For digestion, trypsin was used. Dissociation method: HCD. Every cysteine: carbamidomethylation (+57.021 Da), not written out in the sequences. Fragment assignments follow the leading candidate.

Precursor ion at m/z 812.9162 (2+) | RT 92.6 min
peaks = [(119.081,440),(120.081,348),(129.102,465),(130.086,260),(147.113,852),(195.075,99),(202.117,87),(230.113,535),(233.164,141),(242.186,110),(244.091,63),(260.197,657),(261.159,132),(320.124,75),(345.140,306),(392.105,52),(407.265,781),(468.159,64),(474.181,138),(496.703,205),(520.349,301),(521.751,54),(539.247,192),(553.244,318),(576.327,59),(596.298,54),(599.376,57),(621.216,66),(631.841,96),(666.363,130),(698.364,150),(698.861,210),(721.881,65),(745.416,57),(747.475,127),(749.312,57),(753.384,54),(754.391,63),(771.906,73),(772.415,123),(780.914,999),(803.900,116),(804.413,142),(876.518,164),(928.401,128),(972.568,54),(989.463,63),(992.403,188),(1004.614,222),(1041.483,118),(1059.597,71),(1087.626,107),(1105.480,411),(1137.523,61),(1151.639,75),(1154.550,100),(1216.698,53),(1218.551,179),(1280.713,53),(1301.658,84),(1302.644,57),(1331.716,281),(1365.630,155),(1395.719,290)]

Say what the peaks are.
780.91 parent-CH4SO(2+) | 147.11 y1 | 407.27 y3 | 260.20 y2 | 230.11 b2 | 129.10 y1-H2O | 1105.48 b9 | 120.08 immonium F | 553.24 b9(2+) | 345.14 b3 | 520.35 y4 | 1395.72 y11 | 1331.72 y11-CH4SO | 130.09 y1-NH3 | 1004.61 y8 | 698.86 y11(2+) isotope | 496.70 b8(2+) | 992.40 b8 | 876.52 y7 | 1365.63 b11 | 698.36 y11(2+) | 233.16 internal-IF-CO | 474.18 b4 | 261.16 internal-IF | 666.36 y11-CH4SO(2+) | 928.40 b8-CH4SO | 747.48 y6 | 1041.48 b9-CH4SO | 242.19 y2-H2O | 631.84 y10-H2O(2+) | 202.12 a2 | 1151.64 y9 | 621.22 b5 | 244.09 internal-QD | 576.33 y9(2+) | 749.31 b6 | 753.38 y12-H2O(2+) | 1216.70 y10-CH4SO

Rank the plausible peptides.
TQDEM[Oxidation]KENIIFLK
P(correct): 99%
Next best: none close

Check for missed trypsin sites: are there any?
The number of missed sites is 1: after K6.